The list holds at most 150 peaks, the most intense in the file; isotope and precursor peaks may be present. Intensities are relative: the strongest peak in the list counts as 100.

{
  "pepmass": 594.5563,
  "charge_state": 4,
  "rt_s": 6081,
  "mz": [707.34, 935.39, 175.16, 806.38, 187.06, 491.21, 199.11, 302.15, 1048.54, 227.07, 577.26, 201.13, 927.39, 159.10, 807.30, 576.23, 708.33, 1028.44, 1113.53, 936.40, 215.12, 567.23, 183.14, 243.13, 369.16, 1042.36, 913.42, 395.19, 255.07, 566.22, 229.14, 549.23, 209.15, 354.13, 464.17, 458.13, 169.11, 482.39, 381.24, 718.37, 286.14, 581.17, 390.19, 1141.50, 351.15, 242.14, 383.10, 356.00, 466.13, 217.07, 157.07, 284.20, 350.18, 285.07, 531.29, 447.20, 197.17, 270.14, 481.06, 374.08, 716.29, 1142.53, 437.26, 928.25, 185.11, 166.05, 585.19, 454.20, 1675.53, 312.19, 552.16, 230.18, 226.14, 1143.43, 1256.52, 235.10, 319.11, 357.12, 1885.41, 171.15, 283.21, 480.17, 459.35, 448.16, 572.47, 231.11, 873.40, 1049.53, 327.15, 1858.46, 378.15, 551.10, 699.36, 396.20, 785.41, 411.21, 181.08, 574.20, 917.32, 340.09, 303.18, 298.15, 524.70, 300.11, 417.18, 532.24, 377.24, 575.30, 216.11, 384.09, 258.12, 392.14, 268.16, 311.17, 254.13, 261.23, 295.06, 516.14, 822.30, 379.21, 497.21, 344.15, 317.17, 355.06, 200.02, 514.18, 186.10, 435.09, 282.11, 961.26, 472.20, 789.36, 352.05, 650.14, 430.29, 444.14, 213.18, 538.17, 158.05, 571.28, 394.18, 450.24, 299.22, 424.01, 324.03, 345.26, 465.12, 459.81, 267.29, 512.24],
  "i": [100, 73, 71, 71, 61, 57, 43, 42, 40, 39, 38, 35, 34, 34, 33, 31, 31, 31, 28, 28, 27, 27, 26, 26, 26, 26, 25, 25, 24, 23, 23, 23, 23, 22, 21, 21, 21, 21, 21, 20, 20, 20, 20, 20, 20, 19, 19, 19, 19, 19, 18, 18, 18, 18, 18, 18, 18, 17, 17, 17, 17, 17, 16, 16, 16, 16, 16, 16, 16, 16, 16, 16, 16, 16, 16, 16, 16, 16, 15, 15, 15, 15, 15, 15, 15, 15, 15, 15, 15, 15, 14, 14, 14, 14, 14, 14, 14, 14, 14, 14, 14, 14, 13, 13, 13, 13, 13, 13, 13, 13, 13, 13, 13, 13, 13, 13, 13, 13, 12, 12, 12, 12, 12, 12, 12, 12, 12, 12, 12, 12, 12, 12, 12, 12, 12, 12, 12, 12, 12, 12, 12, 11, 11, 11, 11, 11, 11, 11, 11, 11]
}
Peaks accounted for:
ion	m/z
y1-18	157.07
a2	159.10
y1	175.16
b2	187.06
y2-17	286.14
b3	302.15
y2	303.18
y3	390.19
b8^2	464.17
y4	491.21
y6	707.34
y6 isotope	708.33
b14^2	785.41
y7-17	789.36
y7	806.38
y7 isotope	807.30
b8	927.39
b8 isotope	928.25
y8	935.39
y8 isotope	936.40
y9	1048.54
y9 isotope	1049.53
b10	1113.53
Putative IDs:
- ADDIQIRDADTLLEVSETSKR (prob. 0.99)
Modified residues: none | Chemical formula: C98H167N29O39 | Calculated monoisotopic mass: 2374.1976 Da | Share of listed intensity explained: 29% | From protein: Pantothenate synthetase (panC, Q8X930) | Order not shown by the fragments: A1-D2, I4-D8, A9-D10, T11-L12, S16-E17

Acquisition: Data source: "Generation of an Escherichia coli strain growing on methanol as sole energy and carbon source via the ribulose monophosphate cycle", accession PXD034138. Species: Escherichia coli. The study compares the proteome of an ancestral methanol-dependent Escherichia coli strain (BW25113 ΔfrmA ΔtpiA expressing mdh, hps and phi) grown on methanol plus pyruvate with that of an evolved synthetic methylotroph grown on methanol alone. Five biological replicate cultures per strain were harvested at mid-exponential phase and analysed by label-free proteomics. Experimental condition: material: cells. Proteolysis: trypsin. Note that the instrument was Orbitrap Fusion Lumos. Fragment tolerance: 0.5 m/z.